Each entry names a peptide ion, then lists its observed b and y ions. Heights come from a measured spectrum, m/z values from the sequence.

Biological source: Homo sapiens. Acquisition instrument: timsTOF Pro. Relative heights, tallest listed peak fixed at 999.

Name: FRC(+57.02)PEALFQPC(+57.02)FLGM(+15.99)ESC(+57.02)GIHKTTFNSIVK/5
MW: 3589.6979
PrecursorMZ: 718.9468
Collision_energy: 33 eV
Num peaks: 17
304.177 385 b2
345.655 307 b5++
381.174 235 b6++
437.716 999 b7++
464.207 385 b3
511.250 337 b8++
561.260 578 b4
575.279 391 b9++
623.805 397 b10++
672.885 361 y12++
690.303 289 b5
761.340 421 b6
874.424 295 b7
1000.447 289 b16++
1021.492 301 b8
1149.551 355 b9
1516.190 193 b25++

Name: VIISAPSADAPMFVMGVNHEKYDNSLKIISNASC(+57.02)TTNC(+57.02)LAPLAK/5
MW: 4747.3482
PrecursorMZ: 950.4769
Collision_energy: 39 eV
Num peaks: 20
326.244 567 b3
331.234 552 y3
413.276 597 b4
428.287 984 y4
443.744 865 y8++
484.313 611 b5
499.324 656 y5
612.408 447 y6
668.323 999 y12++
772.439 343 y7
886.482 895 y8
925.499 879 b10
987.529 731 y9
1038.053 432 y19++
1088.577 298 y10
1179.585 149 b22++
1248.608 641 y11
1335.640 671 y12
1337.636 835 b25++
1341.683 298 y24++

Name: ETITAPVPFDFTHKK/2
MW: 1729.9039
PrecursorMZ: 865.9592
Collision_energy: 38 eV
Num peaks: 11
445.229 545 b4
516.266 560 b5
613.319 409 b6
660.383 379 y5
775.410 620 y6
1019.531 999 y8
1071.536 439 b10
1118.599 424 y9
1215.652 636 y10
1286.689 303 y11
1456.711 590 b13

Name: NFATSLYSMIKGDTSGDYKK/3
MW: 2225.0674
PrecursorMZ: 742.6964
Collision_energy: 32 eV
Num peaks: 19
262.119 250 b2
333.156 196 b3
434.203 303 b4
438.271 321 y3
521.235 464 b5
697.352 598 y6
796.885 606 y14++
797.383 366 b7
798.399 80 y7
896.943 616 y16++
913.426 624 y8
947.467 999 y17++
970.448 392 y9
982.985 687 y18++
1040.488 437 b19++
1056.520 767 y19++
1098.543 98 y10
1211.627 214 y11
1429.699 339 y13

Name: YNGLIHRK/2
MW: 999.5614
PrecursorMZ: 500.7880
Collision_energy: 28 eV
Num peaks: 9
278.114 512 b2
303.214 353 y2
335.135 588 b3
440.273 437 y3
553.357 999 y4
666.441 730 y5
723.462 403 y6
837.505 319 y7
854.463 160 b7